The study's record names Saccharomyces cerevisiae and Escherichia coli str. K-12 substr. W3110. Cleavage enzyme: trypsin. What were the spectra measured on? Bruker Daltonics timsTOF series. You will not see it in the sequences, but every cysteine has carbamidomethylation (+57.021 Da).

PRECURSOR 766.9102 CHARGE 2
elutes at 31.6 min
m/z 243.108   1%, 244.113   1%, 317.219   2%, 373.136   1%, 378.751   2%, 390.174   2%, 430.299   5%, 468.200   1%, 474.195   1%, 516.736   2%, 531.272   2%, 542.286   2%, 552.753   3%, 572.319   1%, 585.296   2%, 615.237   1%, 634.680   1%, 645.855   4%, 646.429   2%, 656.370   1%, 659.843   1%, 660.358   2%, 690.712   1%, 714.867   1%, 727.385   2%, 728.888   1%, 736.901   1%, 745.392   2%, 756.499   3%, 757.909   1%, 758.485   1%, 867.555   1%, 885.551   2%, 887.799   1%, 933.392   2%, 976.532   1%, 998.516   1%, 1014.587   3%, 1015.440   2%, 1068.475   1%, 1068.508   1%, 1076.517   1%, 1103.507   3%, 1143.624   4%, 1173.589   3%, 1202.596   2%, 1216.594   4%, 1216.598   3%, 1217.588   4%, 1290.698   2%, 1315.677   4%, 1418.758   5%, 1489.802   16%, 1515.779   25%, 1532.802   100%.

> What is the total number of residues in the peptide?
It contains 13 residues.

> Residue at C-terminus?
Residue: lysine (K).

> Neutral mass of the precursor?
From (m/z − 1.00728) × 2 we get 1531.806 Da.

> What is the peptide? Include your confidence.
[+43.0058]-AQFEEERVALVAK (prob. 85%)

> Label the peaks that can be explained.
243.108 = b2, 317.219 = y3, 378.751 = y7(2+), 390.174 = b3, 430.299 = y4, 516.736 = b8(2+), 572.319 = y10(2+), 645.855 = y11(2+), 756.499 = y7, 757.909 = parent-18(2+), 867.555 = y8-18, 885.551 = y8, 933.392 = b7, 1014.587 = y9, 1015.440 = b8-17, 1103.507 = b9, 1143.624 = y10, 1216.598 = b10, 1290.698 = y11, 1315.677 = b11, 1418.758 = y12, 1532.802 = parent

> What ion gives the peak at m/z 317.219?
m/z 317.219, ion y3, the last 3 residues (VAK), charge 1+.